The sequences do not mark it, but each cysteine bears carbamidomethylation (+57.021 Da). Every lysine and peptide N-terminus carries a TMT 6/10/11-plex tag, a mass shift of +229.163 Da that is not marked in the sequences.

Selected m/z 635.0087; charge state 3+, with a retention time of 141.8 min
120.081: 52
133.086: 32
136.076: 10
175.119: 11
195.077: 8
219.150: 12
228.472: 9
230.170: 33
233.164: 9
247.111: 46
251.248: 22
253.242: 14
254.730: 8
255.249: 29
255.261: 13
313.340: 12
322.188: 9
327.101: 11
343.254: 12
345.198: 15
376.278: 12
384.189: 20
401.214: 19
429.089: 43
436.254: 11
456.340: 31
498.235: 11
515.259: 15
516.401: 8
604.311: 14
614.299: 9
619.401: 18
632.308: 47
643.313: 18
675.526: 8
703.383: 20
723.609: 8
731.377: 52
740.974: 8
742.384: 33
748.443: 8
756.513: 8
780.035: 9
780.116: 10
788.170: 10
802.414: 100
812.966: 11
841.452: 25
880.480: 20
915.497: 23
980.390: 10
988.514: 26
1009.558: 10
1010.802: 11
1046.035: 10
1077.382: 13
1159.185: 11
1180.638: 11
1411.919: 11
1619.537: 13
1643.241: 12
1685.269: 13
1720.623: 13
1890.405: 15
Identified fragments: 175.119 y1 +R; 401.214 y3 +PE; 515.259 y4 +N; 643.313 y5 +Q; 742.384 y6 +V; 841.452 y7 +V; 988.514 y8 +F; 345.198 b1 +N[Deamidated]; 632.308 b4 +EGT; 731.377 b5 +V; 802.414 b6 +A; 915.497 b7 +L; 384.189 y3-NH3; 498.235 y4-NH3; 614.299 b4-H2O; 604.311 a4; 703.383 a5; 120.081 imm. F; 230.170 cleaved tag
Rank 1: N[Deamidated]EGTVALFVVQNPER, confident
Modified residues: deamidation on N1 | Chemical formula: C81[13C]4H136N21[15N]O27 | Precursor mass error: -0.4 ppm | Matched intensity: 46% | Bonds covered: 11 of 14 | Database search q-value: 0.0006 | Source protein: 3-hydroxyanthranilate 3,4-dioxygenase (HAAO, A0A3Q2D658) | Location: 270-284 | Measured neutral mass: 1902.004 Da | Stretches of unproven order: E2-T4, P13-E14

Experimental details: Organism: Cyprinodon variegatus. Sample conditions: run type: fraction series; material: liver; sex: male; TMT mix: 5 ethinyl estradiol 100 ng/L pools and 5 solvent control (DMSO) pools; time: 7 days exposure. The enzyme used for digestion was trypsin. The instrument used was LTQ Orbitrap Elite.